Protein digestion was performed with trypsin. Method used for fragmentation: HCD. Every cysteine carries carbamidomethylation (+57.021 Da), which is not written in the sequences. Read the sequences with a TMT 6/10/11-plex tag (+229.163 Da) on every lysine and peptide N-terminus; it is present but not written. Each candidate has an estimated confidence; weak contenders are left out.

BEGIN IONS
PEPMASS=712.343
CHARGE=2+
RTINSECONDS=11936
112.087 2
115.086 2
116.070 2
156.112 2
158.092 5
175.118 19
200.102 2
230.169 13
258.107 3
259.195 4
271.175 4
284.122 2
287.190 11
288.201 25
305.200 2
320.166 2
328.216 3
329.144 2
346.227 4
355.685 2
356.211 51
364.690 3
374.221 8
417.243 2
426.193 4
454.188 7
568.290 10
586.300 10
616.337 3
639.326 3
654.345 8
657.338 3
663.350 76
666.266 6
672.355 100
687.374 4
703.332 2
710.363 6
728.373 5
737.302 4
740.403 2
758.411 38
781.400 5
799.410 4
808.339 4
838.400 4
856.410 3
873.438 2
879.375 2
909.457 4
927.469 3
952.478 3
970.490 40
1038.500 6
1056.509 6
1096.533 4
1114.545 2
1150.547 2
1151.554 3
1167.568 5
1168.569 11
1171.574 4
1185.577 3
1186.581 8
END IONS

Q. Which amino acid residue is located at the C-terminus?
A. That is arginine (R).

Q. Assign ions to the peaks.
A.
112.09: imm(R-NH3)
158.09: y1-NH3
175.12: y1
200.10: internal AQ
230.17: cleaved tag
258.11: internal QE
259.20: a1
271.18: y2-NH3
284.12: internal PDA
287.19: b1
288.20: y2
329.14: internal AQE
356.21: b2-H3PO4
417.24: y3
426.19: a2
454.19: b2
568.29: b4-H3PO4
616.34: y5
639.33: b5-H3PO4
663.35: precursor-H3PO4(2+)
666.27: b4
687.37: y6
703.33: precursor-H2O(2+)
710.36: b6-H3PO4
737.30: b5
740.40: y7-H2O
758.41: y7
781.40: b7-H3PO4
808.34: b6
856.41: y8-NH3
873.44: y8
879.38: b7
909.46: b8-H3PO4
952.48: y9-H2O
970.49: y9
1038.50: b9-H3PO4

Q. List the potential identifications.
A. GS[Phospho]PDAAAQELR
Certainty: firm

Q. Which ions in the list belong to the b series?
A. b1, b2, b4, b5, b6 and b7.

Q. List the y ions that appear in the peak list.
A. y1, y2, y3, y5, y6, y7, y8 and y9.

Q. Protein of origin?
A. Uncharacterized protein (CHLRE_04g217914v5, A0A2K3DTF4), residues 1146 to 1156.